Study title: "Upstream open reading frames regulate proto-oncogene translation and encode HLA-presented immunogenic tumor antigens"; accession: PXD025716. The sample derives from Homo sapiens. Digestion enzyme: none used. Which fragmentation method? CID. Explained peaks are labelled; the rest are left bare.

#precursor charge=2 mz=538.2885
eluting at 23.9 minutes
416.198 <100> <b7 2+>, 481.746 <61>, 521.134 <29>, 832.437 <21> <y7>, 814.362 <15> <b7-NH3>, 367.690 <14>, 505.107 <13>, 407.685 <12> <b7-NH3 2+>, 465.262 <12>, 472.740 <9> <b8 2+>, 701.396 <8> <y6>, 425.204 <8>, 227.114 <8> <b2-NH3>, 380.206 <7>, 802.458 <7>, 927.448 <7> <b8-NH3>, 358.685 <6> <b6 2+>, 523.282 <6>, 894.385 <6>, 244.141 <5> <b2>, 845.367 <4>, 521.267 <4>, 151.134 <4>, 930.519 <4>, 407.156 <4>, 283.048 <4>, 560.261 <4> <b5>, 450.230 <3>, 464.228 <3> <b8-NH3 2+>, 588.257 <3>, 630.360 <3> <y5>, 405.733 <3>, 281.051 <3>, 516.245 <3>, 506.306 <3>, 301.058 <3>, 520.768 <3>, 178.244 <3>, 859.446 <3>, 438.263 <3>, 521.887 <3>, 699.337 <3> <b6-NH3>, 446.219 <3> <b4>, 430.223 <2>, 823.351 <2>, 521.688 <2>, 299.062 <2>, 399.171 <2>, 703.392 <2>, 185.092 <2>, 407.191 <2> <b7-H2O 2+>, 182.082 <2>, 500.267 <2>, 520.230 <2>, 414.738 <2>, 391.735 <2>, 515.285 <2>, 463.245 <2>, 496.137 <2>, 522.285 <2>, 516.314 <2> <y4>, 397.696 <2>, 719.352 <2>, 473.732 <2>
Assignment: SRMANRDLL (confident)
Modifications: none; Chemical formula: C43H78N16O14S; Calculated monoisotopic mass: 1074.5604 Da; Error: +1.9 ppm; Share of listed intensity explained: 45%; Source protein: Annexin A7 (ANXA7, P20073)